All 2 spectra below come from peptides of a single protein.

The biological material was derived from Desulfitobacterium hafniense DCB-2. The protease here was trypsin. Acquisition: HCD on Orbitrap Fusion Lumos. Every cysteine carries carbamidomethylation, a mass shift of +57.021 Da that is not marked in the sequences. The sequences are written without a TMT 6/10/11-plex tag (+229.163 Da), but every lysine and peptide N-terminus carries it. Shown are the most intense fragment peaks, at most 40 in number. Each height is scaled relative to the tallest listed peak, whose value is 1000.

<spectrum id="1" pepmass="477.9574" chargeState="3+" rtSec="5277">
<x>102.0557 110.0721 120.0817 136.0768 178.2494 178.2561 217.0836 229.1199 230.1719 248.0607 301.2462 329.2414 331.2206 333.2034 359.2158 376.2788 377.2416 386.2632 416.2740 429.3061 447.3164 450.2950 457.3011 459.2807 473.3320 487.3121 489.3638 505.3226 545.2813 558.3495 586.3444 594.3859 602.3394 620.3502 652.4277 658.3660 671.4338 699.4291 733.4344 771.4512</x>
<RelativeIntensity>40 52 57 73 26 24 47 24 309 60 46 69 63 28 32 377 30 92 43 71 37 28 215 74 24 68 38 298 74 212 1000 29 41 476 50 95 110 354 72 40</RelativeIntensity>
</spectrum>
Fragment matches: 376.2788 -> y1; 505.3226 -> y2; 620.3502 -> y3; 733.4344 -> y4; 329.2414 -> b1; 386.2632 -> b2; 457.3011 -> b3; 586.3444 -> b4; 699.4291 -> b5; 487.3121 -> y2-H2O; 602.3394 -> y3-H2O; 301.2462 -> a1; 429.3061 -> a3; 558.3495 -> a4; 671.4338 -> a5; 229.1199 -> internal-LD; 102.0557 -> imm E; 230.1719 -> intact tag
Suggested sequence: VGAELLDEK (near certain, 99%)

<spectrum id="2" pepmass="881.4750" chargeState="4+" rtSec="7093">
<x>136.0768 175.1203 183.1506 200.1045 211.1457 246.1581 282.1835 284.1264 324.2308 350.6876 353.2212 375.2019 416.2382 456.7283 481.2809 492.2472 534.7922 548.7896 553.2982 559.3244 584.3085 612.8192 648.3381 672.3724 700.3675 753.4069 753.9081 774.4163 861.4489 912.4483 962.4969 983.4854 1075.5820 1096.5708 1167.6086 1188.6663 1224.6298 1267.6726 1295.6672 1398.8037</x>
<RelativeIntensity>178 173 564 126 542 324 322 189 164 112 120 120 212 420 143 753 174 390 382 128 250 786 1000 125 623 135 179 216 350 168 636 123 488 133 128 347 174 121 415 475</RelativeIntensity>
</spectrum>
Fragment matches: 175.1203 -> y1; 246.1581 -> y2; 375.2019 -> y3; 559.3244 -> y5; 774.4163 -> y7; 861.4489 -> y8; 962.4969 -> y9; 1075.5820 -> y10; 1188.6663 -> y11; 1398.8037 -> y13; 416.2382 -> b2; 553.2982 -> b3; 700.3675 -> b4; 350.6876 -> b4^2; 912.4483 -> b6; 456.7283 -> b6^2; 983.4854 -> b7; 492.2472 -> b7^2; 1096.5708 -> b8; 548.7896 -> b8^2; 1167.6086 -> b9; 584.3085 -> b9^2; 1224.6298 -> b10; 612.8192 -> b10^2; 1295.6672 -> b11; 648.3381 -> b11^2; 753.4069 -> b13^2; 672.3724 -> a4; 1267.6726 -> a11; 183.1506 -> internal-PL-CO; 200.1045 -> internal-AQ; 211.1457 -> internal-PL; 282.1835 -> internal-APL; 284.1264 -> internal-PDA; 324.2308 -> internal-PIL; 353.2212 -> internal-APLA; 481.2809 -> internal-PLAAQ; 136.0768 -> imm Y; 753.9081 -> b13^2 iso1
Suggested sequence: ADHFPDALAGAPLAAQYDAPILLTSSQALEAR (near certain, 99%)

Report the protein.
Putative cell wall binding repeat 2-containing protein (Dhaf_4506, B8FWK9).

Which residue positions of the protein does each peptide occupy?
VGAELLDEK (128-136), ADHFPDALAGAPLAAQYDAPILLTSSQALEAR (325-356).

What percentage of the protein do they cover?
Out of 619 residues, 41; that is 7%.